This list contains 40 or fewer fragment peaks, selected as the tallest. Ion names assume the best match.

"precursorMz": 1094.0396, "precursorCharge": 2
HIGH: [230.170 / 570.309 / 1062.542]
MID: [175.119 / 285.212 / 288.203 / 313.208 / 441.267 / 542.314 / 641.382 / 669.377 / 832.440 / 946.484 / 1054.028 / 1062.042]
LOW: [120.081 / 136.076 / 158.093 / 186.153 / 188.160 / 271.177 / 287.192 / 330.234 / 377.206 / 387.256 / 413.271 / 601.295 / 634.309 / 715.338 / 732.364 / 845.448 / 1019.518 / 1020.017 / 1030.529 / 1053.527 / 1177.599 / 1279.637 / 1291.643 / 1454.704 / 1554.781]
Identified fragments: {"120.081": "Imm-F", "136.076": "Imm-Y", "158.093": "y1-NH3+", "175.119": "y1+", "230.170": "tag ion", "271.177": "y2-NH3+", "288.203": "y2+", "377.206": "b1+", "441.267": "b2-CH4SO+", "570.309": "b3-CH4SO+", "601.295": "y5-NH3+", "634.309": "b3+", "669.377": "b4-CH4SO+", "715.338": "y6-NH3+", "732.364": "y6+", "832.440": "b5-CH4SO+", "845.448": "y7+", "946.484": "b6-CH4SO+", "1030.529": "y9+", "1062.042": "precursor-CH4SO++", "1062.542": "precursor-CH4SO++ M+1", "1177.599": "y10+", "1291.643": "y11+", "1454.704": "y12+"}
Best match: (tmt)-M(ox)QEVYNFNAINNSEIR (secure, 99%)
Modifications: a TMT 6/10/11-plex tag on the N-terminus and oxidation on M1; Elemental formula: C91[13C]4H148N25[15N]O31S; Precursor mass error: +0.8 ppm; Bonds covered: 10 of 15; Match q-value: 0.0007; Order not shown by the fragments: Q2-E3, N8-A9, N11-E14

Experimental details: Species: Mus musculus. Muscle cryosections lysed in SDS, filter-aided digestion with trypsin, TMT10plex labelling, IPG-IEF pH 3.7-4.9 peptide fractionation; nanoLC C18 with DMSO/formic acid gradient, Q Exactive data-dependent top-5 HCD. Recorded for this sample: strain: C57BL/6 background; material: tibialis anterior muscle; health: mixed: healthy and Duchenne muscular dystrophy models; time: 16 weeks of age; multiplexed genotypes: wild type, mdx, mdx52 (3 mice each); fraction: IEF fraction 47. The digest was prepared with trypsin. Spectra were acquired by HCD fragmentation; the instrument was Q Exactive.